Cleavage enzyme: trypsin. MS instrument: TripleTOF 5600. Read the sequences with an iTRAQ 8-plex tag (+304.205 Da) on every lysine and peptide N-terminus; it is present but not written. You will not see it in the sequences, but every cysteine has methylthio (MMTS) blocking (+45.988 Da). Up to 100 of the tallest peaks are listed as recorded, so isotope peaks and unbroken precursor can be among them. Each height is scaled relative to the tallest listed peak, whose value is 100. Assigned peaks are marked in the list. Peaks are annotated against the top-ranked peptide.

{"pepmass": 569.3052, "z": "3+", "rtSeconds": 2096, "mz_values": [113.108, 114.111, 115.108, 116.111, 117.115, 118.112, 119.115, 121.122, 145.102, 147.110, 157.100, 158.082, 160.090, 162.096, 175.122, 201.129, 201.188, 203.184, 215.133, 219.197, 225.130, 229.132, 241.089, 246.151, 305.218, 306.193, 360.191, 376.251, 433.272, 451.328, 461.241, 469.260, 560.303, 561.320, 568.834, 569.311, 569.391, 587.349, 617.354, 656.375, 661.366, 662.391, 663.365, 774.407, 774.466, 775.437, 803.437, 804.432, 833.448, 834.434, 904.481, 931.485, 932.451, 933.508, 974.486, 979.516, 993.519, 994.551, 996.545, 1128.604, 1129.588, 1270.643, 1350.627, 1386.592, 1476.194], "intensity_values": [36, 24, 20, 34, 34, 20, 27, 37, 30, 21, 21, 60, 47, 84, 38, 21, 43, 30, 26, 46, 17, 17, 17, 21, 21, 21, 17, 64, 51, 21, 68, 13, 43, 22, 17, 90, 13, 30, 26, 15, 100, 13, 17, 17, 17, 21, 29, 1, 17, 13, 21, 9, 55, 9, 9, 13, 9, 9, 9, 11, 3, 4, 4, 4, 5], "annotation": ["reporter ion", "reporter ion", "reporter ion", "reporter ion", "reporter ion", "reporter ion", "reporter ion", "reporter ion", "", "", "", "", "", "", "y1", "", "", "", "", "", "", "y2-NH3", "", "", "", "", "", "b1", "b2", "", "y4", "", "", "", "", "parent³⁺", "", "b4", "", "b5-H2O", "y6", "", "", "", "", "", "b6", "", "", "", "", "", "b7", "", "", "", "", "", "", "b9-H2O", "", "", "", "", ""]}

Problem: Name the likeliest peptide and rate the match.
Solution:
- AGPGSEELTVTNAR: high

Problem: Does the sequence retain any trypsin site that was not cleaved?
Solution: Missed sites: 0.

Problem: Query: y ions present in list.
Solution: y1, y4 and y6.